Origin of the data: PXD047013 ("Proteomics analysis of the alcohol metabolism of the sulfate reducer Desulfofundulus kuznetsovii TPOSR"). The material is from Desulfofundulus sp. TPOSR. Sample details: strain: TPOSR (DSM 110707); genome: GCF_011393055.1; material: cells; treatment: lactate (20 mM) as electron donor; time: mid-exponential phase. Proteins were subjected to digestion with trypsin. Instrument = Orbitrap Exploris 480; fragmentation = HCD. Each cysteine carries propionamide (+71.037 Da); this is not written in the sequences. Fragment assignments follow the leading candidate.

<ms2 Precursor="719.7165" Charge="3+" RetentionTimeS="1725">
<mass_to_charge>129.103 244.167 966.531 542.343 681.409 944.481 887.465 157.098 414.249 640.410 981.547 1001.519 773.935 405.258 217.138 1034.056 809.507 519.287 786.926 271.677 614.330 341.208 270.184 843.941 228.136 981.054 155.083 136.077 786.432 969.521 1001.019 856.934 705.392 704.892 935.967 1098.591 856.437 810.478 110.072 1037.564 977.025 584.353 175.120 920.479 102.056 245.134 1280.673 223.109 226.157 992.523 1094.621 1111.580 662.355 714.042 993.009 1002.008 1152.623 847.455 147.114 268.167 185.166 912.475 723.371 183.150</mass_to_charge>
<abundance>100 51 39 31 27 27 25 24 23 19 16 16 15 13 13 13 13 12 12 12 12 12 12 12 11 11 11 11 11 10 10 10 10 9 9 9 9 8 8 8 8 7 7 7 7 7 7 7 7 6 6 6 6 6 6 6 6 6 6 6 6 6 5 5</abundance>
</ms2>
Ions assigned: 147.114: y1, 244.167: y2, 640.410: y6, 966.531: y9, 1094.621: y10, 704.892: y13++, 786.432: y14++, 843.941: y15++, 887.465: y16++, 944.481: y17++, 1001.019: y18++, 157.098: b2, 270.184: b3, 226.157: y2-H2O, 935.967: y17-NH3++, 992.523: y18-NH3++, 129.103: a2, 714.042: precursor-NH3+++, 228.136: internal LN, 136.077: imm Y, 705.392: y13++ M+1, 1001.519: y18++ M+1
Match: GVLNSDYSNLKPNDPLSVPK
Probability correct: 99%
Also possible: n/a
Calculated monoisotopic mass: 2156.1113 Da | Matched intensity: 50% | Protein match: TatD DNase family protein (SAMN02745219_02732, A0A1M6JY04) | Neutral mass: 2156.128 Da